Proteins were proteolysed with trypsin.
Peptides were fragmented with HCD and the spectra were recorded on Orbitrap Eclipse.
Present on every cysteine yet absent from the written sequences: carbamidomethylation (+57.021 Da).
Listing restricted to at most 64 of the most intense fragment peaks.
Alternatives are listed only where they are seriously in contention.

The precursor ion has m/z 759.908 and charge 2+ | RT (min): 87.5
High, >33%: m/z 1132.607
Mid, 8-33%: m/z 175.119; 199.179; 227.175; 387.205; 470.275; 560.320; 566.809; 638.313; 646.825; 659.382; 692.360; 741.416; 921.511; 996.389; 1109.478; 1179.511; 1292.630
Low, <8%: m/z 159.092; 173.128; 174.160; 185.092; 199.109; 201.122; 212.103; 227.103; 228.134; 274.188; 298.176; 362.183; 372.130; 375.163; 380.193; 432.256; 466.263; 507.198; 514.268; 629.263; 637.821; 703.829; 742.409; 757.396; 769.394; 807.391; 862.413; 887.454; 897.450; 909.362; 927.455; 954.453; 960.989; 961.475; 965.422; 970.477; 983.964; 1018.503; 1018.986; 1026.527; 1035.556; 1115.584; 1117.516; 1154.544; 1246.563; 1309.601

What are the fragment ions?
y1 at 175.119, y4 at 432.256, y6 at 659.382, y8 at 921.511, y9 at 1035.556, y10 at 1132.607, y10²⁺ at 566.809, y11 at 1292.630, y11²⁺ at 646.825, b2 at 227.175, b3 at 387.205, y10-NH3 at 1115.584, y11-H2O²⁺ at 637.821, y11-NH3²⁺ at 638.313, a2 at 199.179, int. LS-CO at 173.128, int. LS at 201.122, int. PN at 212.103, int. VQ at 228.134, int. PNY at 375.163

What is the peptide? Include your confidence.
LLCPNYVVQLSGR [99%]

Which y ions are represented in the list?
y1, y4, y6, y8, y9, y10 and y11.

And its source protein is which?
Polynucleotide 5'-hydroxyl-kinase NOL9 (A0A8C2QN95), residues 564 to 576 (shared; other genes: 2).